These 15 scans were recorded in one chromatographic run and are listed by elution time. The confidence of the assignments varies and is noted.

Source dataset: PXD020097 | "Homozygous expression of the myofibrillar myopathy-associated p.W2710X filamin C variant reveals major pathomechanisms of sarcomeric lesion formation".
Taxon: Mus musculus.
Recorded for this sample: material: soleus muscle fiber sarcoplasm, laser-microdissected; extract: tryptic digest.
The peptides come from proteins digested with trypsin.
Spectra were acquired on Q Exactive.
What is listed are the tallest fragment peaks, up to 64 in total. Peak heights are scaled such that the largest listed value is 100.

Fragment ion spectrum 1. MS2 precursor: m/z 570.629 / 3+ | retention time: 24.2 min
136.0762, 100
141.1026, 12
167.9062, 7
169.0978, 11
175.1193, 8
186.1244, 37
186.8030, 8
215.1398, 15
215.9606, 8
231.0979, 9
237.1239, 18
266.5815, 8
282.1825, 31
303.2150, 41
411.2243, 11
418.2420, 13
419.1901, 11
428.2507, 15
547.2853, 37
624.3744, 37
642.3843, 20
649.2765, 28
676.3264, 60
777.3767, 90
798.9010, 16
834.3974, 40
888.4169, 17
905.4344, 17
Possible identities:
* (cam)-IKELTYQTEEDRK (confidence 45%)
* IK(cam)ELTYQTEEDRK (confidence 25%)
Precursor neutral mass: 1708.865 Da
Peaks accounted for for the leading candidate: imm(Y) 136.0762 | b2-H2O^2+ 141.1026 | internal LT 215.1398 | internal TE 231.0979 | b2-NH3 282.1825 | y2 303.2150 | b3-NH3 411.2243 | y3 418.2420 | b3 428.2507 | y4 547.2853 | b5-H2O 624.3744 | b5 642.3843 | y5 676.3264 | y6 777.3767 | y7-NH3 888.4169 | y7 905.4344

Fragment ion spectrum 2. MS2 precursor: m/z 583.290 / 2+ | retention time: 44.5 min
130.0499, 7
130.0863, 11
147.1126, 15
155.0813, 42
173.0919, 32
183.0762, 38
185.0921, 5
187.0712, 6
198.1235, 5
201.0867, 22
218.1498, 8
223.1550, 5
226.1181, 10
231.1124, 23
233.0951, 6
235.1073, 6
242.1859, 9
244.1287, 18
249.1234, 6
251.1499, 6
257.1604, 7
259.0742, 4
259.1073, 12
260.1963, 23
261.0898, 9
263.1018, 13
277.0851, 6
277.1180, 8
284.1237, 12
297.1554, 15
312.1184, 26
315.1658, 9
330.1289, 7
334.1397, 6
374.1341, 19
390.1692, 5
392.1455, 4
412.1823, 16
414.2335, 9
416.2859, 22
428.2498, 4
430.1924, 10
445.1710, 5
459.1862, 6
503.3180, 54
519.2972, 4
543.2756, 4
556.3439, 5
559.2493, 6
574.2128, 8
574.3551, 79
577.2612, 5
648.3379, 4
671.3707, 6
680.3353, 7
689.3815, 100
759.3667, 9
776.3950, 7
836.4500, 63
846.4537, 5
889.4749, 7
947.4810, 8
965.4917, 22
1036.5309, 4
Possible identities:
* EAEFDASK(fo)IK (confidence 90%)
Modified residues: formylation on K8 | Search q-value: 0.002 | Precursor neutral mass: 1164.565 Da
Peaks accounted for: y1-NH3 130.0863 | y1 147.1126 | a2 173.0919 | b2-H2O 183.0762 | internal DA 187.0712 | b2 201.0867 | internal SK(fo)-H2O 226.1181 | internal FD-CO 235.1073 | y2-H2O 242.1859 | internal SK(fo) 244.1287 | internal EF-CO 249.1234 | internal EF-H2O 259.1073 | y2 260.1963 | internal FD 263.1018 | internal EF 277.1180 | internal ASK(fo)-H2O 297.1554 | b3-H2O 312.1184 | internal ASK(fo) 315.1658 | b3 330.1289 | internal FDA 334.1397 | internal EFD-H2O 374.1341 | internal EFD 392.1455 | y3 416.2859 | internal ASK(fo)I 428.2498 | internal DASK(fo) 430.1924 | b4-H2O 459.1862 | y4 503.3180 | y5-H2O 556.3439 | b5-H2O 574.2128 | y5 574.3551 | y6-H2O 671.3707 | y6 689.3815 | y7 836.4500 | y8-H2O 947.4810 | y8 965.4917 | y9 1036.5309

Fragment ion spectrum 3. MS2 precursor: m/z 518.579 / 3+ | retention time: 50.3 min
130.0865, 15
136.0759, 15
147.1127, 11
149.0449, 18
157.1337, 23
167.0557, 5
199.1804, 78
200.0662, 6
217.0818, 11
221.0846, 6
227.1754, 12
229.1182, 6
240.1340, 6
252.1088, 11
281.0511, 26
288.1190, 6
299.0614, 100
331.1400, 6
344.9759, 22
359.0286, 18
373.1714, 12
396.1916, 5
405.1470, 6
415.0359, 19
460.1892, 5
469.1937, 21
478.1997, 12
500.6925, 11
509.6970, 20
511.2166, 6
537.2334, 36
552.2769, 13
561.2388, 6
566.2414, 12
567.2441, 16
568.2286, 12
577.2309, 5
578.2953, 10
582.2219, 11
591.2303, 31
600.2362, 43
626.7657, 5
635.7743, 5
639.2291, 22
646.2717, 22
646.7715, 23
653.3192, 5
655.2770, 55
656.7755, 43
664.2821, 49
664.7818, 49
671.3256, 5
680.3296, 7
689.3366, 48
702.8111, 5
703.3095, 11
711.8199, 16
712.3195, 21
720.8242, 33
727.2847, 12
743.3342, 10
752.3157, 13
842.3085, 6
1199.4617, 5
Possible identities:
* LLGSLDIDHNQYK + a calcium ion in place of two protons (+37.947 Da) (site open) (confidence 90%)
Precursor neutral mass: 1552.715 Da
Peaks accounted for: y1-NH3 130.0865 | imm(Y) 136.0759 | y1 147.1127 | a2 199.1804 | b2 227.1754 | internal GSLD 373.1714 | y7-H2O^2+ 469.1937 | y7^2+ 478.1997 | y4 552.2769 | y10-H2O^2+ 626.7657 | y10^2+ 635.7743 | y11-H2O^2+ 655.2770 | y11^2+ 664.2821 | y11^2+ 13C 664.7818 | y5 689.3366 | y12-H2O^2+ 711.8199 | y12-H2O^2+ 13C 712.3195 | y12^2+ 720.8242 | y6 842.3085

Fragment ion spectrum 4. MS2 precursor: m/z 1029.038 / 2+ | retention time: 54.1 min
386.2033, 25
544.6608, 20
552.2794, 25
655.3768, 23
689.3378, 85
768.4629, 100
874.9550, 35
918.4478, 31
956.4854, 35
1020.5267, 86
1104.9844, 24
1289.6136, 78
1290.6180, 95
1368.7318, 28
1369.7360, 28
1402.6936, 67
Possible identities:
* K(fo)GAEKLLGSLDIDHNQYK (confidence 20%)
* KGAEK(fo)LLGSLDIDHNQYK (confidence 20%)
Precursor neutral mass: 2056.061 Da
Peaks accounted for for the leading candidate: internal GAEK 386.2033 | y4 552.2794 | b6 655.3768 | y5 689.3378 | b7 768.4629 | prec-NH3^2+ 1020.5267 | y11 1289.6136 | y11 13C 1290.6180 | b13 1368.7318 | b13 13C 1369.7360 | y12 1402.6936

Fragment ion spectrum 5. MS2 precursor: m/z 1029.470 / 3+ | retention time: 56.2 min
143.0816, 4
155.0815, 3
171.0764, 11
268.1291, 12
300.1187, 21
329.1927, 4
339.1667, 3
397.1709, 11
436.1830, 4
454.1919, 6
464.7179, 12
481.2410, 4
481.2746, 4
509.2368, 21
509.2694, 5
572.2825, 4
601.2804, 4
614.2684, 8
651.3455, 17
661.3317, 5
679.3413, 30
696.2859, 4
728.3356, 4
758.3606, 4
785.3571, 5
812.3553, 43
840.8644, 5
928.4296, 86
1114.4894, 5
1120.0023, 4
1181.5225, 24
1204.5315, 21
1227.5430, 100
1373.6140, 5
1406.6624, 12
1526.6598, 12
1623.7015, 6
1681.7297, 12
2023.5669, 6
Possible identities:
* GLP(ox)GPP(ox)GAP(ox)GPQGFQGPP(ox)GEP(ox)GEP(ox)GGSGPMGPR (confidence 35%)
Precursor neutral mass: 3085.388 Da
Peaks accounted for: internal P(ox)G-CO 143.0816 | internal GP 155.0815 | internal P(ox)G 171.0764 | internal P(ox)GP 268.1291 | internal P(ox)GE 300.1187 | y3 329.1927 | internal PP(ox)GA 339.1667 | internal PP(ox)GE 397.1709 | y10^2+ 464.7179 | internal P(ox)GPP(ox)GA 509.2368 | y13^2+ 614.2684 | a8 651.3455 | b8-H2O 661.3317 | b8 679.3413 | y8 758.3606 | y17^2+ 812.3553 | y18^2+ 840.8644 | y10 928.4296 | y12 1114.4894 | y25^2+ 1204.5315 | y13 1227.5430 | y29^2+ 1373.6140 | b15 1406.6624 | y16 1526.6598 | y17 1623.7015

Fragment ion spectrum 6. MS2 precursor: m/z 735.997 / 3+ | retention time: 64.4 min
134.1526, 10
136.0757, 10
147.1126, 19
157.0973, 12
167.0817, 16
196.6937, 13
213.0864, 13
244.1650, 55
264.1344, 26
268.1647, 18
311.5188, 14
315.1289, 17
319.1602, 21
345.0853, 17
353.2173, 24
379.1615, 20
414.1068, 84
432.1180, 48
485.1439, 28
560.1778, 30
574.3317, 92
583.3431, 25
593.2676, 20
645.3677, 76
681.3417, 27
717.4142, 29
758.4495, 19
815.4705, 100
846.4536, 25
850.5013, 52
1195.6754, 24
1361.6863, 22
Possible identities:
* C(cam)SN(-nh3)SAGVGEPSETTEVTVVGDK (confidence 40%)
Precursor neutral mass: 2204.969 Da
Peaks accounted for: y1 147.1126 | y3 319.1602 | b3 345.0853 | b4-H2O 414.1068 | b4 432.1180 | b5-H2O 485.1439 | b6 560.1778 | y13^2+ 681.3417 | y7 717.4142 | y8 846.4536 | y13 1361.6863

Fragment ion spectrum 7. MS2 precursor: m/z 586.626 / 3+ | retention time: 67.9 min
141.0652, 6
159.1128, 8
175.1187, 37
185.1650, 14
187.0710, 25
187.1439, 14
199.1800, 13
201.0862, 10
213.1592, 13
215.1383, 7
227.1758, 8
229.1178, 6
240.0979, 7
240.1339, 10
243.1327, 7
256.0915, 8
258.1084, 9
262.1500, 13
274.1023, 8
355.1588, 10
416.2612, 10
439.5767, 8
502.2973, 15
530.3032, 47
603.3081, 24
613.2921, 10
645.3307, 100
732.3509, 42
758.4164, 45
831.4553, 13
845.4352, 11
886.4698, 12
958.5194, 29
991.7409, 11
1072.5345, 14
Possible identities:
* ADSVAELGEQIDNLQR (confidence 99%)
Modified residues: none | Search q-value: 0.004 | Precursor neutral mass: 1756.856 Da
Peaks accounted for: y1 175.1187 | b2 187.0710 | internal AE 201.0862 | internal EL-CO 215.1383 | internal ID 229.1178 | internal EQ-H2O 240.0979 | internal EL 243.1327 | b3-H2O 256.0915 | internal EQ 258.1084 | b3 274.1023 | b4-H2O 355.1588 | y3 416.2612 | y4 530.3032 | y5 645.3307 | y6 758.4164 | y7 886.4698 | y9 1072.5345

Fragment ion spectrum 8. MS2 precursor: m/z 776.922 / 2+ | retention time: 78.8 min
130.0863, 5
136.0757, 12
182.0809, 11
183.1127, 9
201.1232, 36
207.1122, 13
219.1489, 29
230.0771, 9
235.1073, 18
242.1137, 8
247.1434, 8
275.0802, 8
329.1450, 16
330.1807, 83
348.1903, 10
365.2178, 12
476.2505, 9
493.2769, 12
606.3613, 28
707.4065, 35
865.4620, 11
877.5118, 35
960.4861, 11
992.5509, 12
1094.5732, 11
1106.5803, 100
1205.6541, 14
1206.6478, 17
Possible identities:
* ISFVNN(deam)VATLQFAK (confidence 95%)
* ISFVN(deam)NVATLQFAK (confidence 5%)
Modified residues: deamidation on N6 | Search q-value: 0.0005 | Precursor neutral mass: 1551.829 Da
Peaks accounted for for the leading candidate: y1-NH3 130.0863 | b2-H2O 183.1127 | b2 201.1232 | internal SF-CO 207.1122 | internal FV-CO 219.1489 | internal NN(deam) 230.0771 | internal SF 235.1073 | internal FV 247.1434 | internal VNN(deam) 329.1450 | b3-H2O 330.1807 | b3 348.1903 | y3 365.2178 | y4-NH3 476.2505 | y4 493.2769 | y5 606.3613 | y6 707.4065 | y8 877.5118 | y9 992.5509 | y10 1106.5803 | y11 1205.6541 | y11 13C 1206.6478

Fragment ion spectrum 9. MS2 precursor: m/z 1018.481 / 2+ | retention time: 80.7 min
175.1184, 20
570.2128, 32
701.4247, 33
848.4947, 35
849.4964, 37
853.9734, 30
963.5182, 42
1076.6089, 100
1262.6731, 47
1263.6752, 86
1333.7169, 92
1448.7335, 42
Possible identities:
* SGEGQEDAGELDFSGLLK(fo)R (confidence 35%)
Precursor neutral mass: 2034.947 Da
Peaks accounted for: y1 175.1184 | b6-H2O 570.2128 | y6 701.4247 | y7 848.4947 | y7 13C 849.4964 | y8 963.5182 | y9 1076.6089 | y11 1262.6731 | y12 1333.7169 | y13 1448.7335

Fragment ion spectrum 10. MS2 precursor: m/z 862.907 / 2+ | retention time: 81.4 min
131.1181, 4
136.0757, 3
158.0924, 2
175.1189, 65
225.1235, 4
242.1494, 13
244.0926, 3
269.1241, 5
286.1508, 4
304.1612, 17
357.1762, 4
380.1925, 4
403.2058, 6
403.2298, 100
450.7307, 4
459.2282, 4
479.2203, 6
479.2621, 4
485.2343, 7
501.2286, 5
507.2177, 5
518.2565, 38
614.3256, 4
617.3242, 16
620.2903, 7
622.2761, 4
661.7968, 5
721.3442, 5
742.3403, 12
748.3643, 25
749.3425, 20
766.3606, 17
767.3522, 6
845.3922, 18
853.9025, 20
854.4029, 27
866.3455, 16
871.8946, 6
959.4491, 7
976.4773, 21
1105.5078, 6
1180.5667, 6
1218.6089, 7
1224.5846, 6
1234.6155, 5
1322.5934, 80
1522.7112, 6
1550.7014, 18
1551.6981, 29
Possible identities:
* LQNEIEDLMVDVER with a sodium ion in place of a proton (+21.982 Da) (unlocalised) (confidence 90%)
Precursor neutral mass: 1723.799 Da
Peaks accounted for: y1-NH3 158.0924 | y1 175.1189 | b2-NH3 225.1235 | b2 242.1494 | y2-H2O 286.1508 | y2 304.1612 | y3 403.2298 | internal DLMV 459.2282 | a4 479.2203 | y4-NH3 501.2286 | b4 507.2177 | y4 518.2565 | y5 617.3242 | a6 721.3442 | y12^2+ 742.3403 | y6 748.3643 | b6 749.3425 | prec-H2O^2+ 853.9025 | prec-NH3^2+ 854.4029 | b8-H2O 959.4491 | y8 976.4773 | y10 1218.6089 | b11 1322.5934 | a13 1522.7112 | b13 1550.7014 | b13 13C 1551.6981

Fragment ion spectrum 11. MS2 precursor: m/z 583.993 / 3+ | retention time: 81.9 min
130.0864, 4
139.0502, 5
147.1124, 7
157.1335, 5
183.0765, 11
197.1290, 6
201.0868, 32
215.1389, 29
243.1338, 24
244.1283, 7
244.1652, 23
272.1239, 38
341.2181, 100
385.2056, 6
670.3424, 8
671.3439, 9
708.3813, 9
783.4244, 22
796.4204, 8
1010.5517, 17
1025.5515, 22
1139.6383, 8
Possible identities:
* (fo)-TAAIEIITLDKPDPPK (confidence 90%)
Modified residues: formylation on the N-terminus | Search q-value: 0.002 | Precursor neutral mass: 1748.957 Da
Peaks accounted for: y1-NH3 130.0864 | y1 147.1124 | b2-H2O 183.0765 | internal IT-H2O 197.1290 | b2 201.0868 | internal IT 215.1389 | internal IE 243.1338 | a3 244.1283 | y2 244.1652 | b3 272.1239 | y3 341.2181 | b4 385.2056 | y7 796.4204 | y9 1010.5517

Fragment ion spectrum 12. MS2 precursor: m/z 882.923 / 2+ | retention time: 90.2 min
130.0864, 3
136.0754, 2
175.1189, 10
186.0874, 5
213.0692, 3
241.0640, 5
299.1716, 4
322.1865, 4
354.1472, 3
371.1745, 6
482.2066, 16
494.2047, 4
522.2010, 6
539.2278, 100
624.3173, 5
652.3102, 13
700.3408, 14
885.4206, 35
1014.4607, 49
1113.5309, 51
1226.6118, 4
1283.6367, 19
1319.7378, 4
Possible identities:
* C(pyrocam)PIQGLVEGQSYQFR (confidence 75%)
Precursor neutral mass: 1763.831 Da
Peaks accounted for: imm(Y) 136.0754 | y1 175.1189 | internal QG 186.0874 | a2 213.0692 | b2 241.0640 | internal IQG 299.1716 | y2 322.1865 | b3 354.1472 | b4 482.2066 | b5-NH3 522.2010 | b5 539.2278 | a6 624.3173 | b6 652.3102 | y5 700.3408 | y7 885.4206 | y8 1014.4607 | y9 1113.5309 | y10 1226.6118 | y11 1283.6367

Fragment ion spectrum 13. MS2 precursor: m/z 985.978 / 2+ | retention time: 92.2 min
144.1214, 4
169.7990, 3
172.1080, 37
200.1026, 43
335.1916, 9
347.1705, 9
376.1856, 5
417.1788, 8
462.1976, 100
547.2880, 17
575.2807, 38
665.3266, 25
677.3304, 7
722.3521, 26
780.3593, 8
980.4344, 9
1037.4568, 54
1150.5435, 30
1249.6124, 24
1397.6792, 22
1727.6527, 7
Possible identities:
* (cam)-AAFDIFVLGAEDGC(cam)ISTK (confidence 75%)
Precursor neutral mass: 1969.941 Da
Peaks accounted for: a2 172.1080 | b2 200.1026 | y3 335.1916 | b3 347.1705 | internal FDI 376.1856 | b4 462.1976 | a5 547.2880 | b5 575.2807 | y6 665.3266 | b6 722.3521 | y7 780.3593 | y9 980.4344 | y10 1037.4568 | y11 1150.5435 | y12 1249.6124

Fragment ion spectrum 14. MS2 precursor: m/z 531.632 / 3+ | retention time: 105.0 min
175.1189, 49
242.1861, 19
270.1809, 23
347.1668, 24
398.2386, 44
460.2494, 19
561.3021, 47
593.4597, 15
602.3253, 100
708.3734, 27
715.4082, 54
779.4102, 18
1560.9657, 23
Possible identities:
* (cam)-VIQYFAVIAAIGDR (confidence 75%)
Precursor neutral mass: 1591.874 Da
Peaks accounted for: y1 175.1189 | a2 242.1861 | b2 270.1809 | y3 347.1668 | b3 398.2386 | y4 460.2494 | b4 561.3021 | y6 602.3253 | b5 708.3734 | y7 715.4082 | b6 779.4102

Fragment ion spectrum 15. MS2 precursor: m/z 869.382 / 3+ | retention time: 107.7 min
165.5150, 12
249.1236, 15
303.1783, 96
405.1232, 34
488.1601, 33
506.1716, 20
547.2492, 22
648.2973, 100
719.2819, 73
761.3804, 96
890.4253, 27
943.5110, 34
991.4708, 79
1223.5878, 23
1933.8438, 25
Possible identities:
* C(cam)N(-nh3)FTNVQETYFEVTELTEDQR (confidence 35%)
Precursor neutral mass: 2605.124 Da
Peaks accounted for: internal FT 249.1236 | y2 303.1783 | b3 405.1232 | b4-H2O 488.1601 | b4 506.1716 | y4 547.2492 | y5 648.2973 | b6 719.2819 | y6 761.3804 | y7 890.4253 | y8 991.4708